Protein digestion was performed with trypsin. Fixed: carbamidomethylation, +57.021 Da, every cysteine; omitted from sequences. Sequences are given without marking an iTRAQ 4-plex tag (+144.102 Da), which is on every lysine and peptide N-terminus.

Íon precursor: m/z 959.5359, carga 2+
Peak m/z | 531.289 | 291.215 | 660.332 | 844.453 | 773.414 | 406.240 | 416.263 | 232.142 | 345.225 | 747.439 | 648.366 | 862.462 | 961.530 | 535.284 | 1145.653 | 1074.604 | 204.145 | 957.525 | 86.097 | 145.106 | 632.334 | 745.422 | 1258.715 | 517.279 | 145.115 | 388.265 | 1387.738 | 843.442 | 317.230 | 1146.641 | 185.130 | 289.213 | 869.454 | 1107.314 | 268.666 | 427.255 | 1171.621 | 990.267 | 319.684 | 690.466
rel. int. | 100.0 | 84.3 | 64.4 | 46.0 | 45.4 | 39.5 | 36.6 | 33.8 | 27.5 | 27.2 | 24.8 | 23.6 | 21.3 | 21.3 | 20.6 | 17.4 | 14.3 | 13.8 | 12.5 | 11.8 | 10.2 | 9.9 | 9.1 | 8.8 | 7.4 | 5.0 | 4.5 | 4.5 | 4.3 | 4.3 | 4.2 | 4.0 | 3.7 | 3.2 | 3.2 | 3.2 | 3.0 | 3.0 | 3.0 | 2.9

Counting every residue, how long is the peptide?
Number of residues: 15.

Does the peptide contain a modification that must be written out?
No.

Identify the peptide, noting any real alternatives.
SLADELALVDVLEDK
How sure: confident

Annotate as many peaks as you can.
Imm-L/I (86.097), LA internal (185.130), a1 (204.145), b1 (232.142), y1 (291.215), a2 (317.230), b2 (345.225), a3 (388.265), y2 (406.240), b3 (416.263), ELAL internal (427.255), y3-H2O (517.279), b4 (531.289), y3 (535.284), a5 (632.334), y4 (648.366), b5 (660.332), a6 (745.422), y5 (747.439), b6 (773.414), b7 (844.453), y6 (862.462), b8 (957.525), y7 (961.530), y8 (1074.604), y9 (1145.653), b10 (1171.621)

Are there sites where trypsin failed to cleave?
Missed cleavages: none.

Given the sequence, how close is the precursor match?
The expected m/z is 959.5348, making the error +1.2 ppm.